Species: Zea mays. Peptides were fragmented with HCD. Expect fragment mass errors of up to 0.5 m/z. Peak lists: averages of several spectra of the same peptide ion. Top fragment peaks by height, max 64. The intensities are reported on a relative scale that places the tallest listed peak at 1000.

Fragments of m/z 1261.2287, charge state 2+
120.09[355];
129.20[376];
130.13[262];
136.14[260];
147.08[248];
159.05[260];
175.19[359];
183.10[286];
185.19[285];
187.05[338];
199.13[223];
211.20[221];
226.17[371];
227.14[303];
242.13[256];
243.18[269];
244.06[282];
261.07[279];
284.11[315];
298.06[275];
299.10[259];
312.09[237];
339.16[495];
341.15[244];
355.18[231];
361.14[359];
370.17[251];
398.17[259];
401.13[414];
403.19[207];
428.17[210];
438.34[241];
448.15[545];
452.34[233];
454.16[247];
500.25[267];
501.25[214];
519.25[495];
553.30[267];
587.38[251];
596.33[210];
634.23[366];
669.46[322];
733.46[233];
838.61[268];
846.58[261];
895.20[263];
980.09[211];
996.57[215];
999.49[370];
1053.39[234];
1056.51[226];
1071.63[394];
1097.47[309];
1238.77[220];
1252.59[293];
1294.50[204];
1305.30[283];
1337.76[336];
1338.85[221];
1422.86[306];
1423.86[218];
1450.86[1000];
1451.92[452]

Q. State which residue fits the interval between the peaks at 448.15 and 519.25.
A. Spacing 71.10 -> alanine (A), residue mass 71.04.

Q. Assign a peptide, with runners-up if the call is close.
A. AGLGVFANLRPAAVLPQLVDASTLK
Posterior probability: 99%
Could also be: n/a

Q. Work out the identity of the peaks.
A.
- 147.08: y1
- 361.14: y3
- 448.15: y4
- 519.25: y5
- 634.23: y6
- 733.46: y7
- 846.58: y8
- 1071.63: y10
- 129.20: b2
- 242.13: b3
- 398.17: b5
- 999.49: b10
- 1238.77: b13
- 1337.76: b14
- 669.46: b14^2+
- 1450.86: b15
- 838.61: b17^2+
- 895.20: b18^2+
- 243.18: y2-NH3
- 370.17: a5
- 120.09: F immonium
- 1338.85: b14 isotope
- 1451.92: b15 isotope

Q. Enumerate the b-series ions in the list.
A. b2, b3, b5, b10, b13, b14, b15, b17 and b18.

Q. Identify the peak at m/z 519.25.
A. It is y5 at m/z 519.25: the last 5 residues (ASTLK), charge 1+.

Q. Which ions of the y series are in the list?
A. y1, y3, y4, y5, y6, y7, y8 and y10.

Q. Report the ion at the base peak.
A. Ion: b15. m/z: 1450.86. Corresponds to the first 15 residues (AGLGVFANLRPAAVL), charge 1+.